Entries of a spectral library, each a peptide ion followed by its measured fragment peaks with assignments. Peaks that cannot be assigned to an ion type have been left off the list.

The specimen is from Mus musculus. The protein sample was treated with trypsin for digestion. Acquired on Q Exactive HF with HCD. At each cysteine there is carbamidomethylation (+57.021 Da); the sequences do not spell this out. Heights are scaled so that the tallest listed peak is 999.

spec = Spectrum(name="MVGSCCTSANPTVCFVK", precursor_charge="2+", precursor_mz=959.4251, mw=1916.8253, mz=[147.11,203.12,231.12,246.18,357.16,393.25,553.28,605.28,850.45,964.49,1035.53,1122.55,1223.61,1383.64,1687.74], intensity=[125,434,231,127,113,71,525,103,999,229,194,365,260,281,137], assignment=["y1","a2","b2","y2","b4-H2O","y3","y4","internal PTVCF","y7","y8","y9","y10","y11","y12","y15"])
Reliability: confident, 99%